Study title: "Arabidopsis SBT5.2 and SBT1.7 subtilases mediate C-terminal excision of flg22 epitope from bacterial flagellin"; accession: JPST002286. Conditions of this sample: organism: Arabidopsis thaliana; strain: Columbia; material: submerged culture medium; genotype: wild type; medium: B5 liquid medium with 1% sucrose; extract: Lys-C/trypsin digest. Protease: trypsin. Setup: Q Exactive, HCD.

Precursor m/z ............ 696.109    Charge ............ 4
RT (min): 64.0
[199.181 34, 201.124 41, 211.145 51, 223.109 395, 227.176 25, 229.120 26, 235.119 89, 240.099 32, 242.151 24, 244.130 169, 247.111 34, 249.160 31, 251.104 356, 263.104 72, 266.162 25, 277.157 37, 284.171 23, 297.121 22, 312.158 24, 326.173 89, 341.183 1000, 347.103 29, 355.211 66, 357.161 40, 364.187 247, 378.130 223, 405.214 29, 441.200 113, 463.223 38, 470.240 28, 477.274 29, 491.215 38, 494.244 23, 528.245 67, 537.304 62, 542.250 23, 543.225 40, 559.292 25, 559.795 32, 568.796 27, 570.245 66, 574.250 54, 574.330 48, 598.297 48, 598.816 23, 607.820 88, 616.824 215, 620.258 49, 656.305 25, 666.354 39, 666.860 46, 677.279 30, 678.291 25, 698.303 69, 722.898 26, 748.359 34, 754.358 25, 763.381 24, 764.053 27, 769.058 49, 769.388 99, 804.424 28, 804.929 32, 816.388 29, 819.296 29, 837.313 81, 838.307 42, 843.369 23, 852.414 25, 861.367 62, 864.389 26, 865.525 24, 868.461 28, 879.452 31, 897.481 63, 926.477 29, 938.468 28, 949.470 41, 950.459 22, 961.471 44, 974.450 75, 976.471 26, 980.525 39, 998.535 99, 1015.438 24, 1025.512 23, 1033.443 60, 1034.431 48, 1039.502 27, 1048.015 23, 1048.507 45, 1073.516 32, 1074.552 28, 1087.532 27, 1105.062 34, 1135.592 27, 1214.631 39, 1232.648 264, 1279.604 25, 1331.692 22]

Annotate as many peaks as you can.
284.171	y2
355.211	y3
470.240	y4
598.297	y5
897.481	y8
998.535	y9
1135.592	y10
1232.648	y11
616.824	y11²⁺
1331.692	y12
666.354	y12²⁺
722.898	y13²⁺
804.424	y14²⁺
868.461	y15²⁺
1048.015	y18²⁺
769.058	y20³⁺
251.104	b2
364.187	b3
477.274	b4
574.330	b5
266.162	y2-H2O
980.525	y9-H2O
559.292	y10-H2O²⁺
1214.631	y11-H2O
607.820	y11-H2O²⁺
1039.502	y18-NH3²⁺
223.109	a2
326.173	PLD internal
405.214	QYL internal
441.200	PLDD internal
570.245	PLDDE internal
698.303	PLDDEQ internal
559.795	y10-H2O²⁺+i
666.860	y12²⁺+i
769.388	y20³⁺+i
804.929	y14²⁺+i

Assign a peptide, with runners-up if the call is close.
SYILPLDDEQYLVPHTSLVQDAHK - 0.99